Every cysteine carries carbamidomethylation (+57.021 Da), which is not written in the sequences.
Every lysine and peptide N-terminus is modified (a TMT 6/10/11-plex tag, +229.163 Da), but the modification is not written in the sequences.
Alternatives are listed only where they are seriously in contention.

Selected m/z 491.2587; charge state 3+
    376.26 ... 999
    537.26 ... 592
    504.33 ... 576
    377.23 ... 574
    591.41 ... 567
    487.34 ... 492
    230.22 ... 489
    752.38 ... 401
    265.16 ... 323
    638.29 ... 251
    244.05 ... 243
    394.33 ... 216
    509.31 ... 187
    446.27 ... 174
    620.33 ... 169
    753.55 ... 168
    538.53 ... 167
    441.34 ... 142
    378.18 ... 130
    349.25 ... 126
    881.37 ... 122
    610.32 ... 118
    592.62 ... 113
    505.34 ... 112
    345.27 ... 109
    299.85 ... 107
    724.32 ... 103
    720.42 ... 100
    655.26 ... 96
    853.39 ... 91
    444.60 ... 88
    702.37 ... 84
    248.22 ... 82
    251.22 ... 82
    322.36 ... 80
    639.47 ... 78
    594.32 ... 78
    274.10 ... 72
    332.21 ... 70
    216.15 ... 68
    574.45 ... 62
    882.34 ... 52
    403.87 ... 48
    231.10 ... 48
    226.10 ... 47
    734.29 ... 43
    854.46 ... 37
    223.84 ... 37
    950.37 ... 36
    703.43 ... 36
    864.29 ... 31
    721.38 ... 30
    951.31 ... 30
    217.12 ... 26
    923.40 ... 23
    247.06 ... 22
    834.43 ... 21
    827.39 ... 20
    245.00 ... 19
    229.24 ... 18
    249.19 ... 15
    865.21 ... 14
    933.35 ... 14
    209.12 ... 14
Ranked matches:
- FCTNESQK (secure, 99%)
Molecular formula: C57[13C]8H104N14[15N]2O20S
Mass error: +0.0 ppm
Matched intensity: 57%
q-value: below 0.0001
From protein: Phospholysine phosphohistidine inorganic pyrophosphate phosphatase (Lhpp, Q9D7I5)
Measured neutral mass: 1470.754 Da
Order taken from the database: F1-C2
Labelled peaks: 376.26 [y1]; 504.33 [y2]; 591.41 [y3]; 720.42 [y4]; 834.43 [y5]; 537.26 [b2]; 638.29 [b3]; 752.38 [b4]; 881.37 [b5]; 441.34 [b5++]; 487.34 [y2-NH3]; 702.37 [y4-H2O]; 620.33 [b3-H2O]; 734.29 [b4-H2O]; 950.37 [b6-H2O]; 349.25 [a1]; 509.31 [a2]; 610.32 [a3]; 505.34 [y2 isotope]; 639.47 [b3 isotope]; 703.43 [y4-H2O isotope]; 721.38 [y4 isotope]; 753.55 [b4 isotope]; 882.34 [b5 isotope]

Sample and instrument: Taxonomy: Mus musculus. Mice were treated with chemotherapy (doxorubicin, cyclophosphamide and paclitaxel) to relate intestinal inflammation, gut microbiome changes and cognitive changes. Proteins were quantified in one TMT multiplex combining treated and control samples, split into basic-pH super-fractions. Enzyme: trypsin. Measurements were performed with Orbitrap Eclipse as the instrument. Fragment m/z values are accurate only to about 0.5.